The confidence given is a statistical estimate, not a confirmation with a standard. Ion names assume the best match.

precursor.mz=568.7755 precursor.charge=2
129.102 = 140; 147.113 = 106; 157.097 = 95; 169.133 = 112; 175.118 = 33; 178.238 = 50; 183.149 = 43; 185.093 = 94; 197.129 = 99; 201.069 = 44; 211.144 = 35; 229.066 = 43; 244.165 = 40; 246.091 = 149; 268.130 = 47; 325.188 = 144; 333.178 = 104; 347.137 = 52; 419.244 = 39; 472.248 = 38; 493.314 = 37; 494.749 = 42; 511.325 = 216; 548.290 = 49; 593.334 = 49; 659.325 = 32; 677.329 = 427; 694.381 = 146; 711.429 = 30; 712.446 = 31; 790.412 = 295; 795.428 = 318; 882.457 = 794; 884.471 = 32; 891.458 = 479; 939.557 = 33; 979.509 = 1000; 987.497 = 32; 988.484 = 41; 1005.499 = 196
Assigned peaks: [(175.118, "y1 +R"), (419.244, "y3 +LM"), (548.290, "y4 +E"), (677.329, "y5 +E"), (790.412, "y6 +L"), (891.458, "y7 +T"), (1005.499, "y8 +N"), (246.091, "b2 +MN"), (347.137, "b3 +T"), (659.325, "y5-H2O"), (987.497, "y8-H2O"), (988.484, "y8-NH3"), (229.066, "b2-NH3")]
What it could be:
  MNTLEELMR - 99%
Formula: C46H81N13O16S2; Error: -0.1 ppm; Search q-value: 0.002; From protein: NADH dehydrogenase [ubiquinone] 1 alpha subcomplex subunit 10, mitochondrial (LOC113494306, A0A7E5VJL3); Protein's organism: Trichoplusia ni

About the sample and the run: The study's record names Spodoptera frugiperda and Trichoplusia ni. The sample: strain: High Five; material: cells; extract: tryptic peptides, high pH reversed-phase prefractionated; method: MaxQuant Andromeda peak list, HCD FTMS. Enzyme used for proteolysis: trypsin. Charge deconvolution was applied to those fragments whose charge was readable.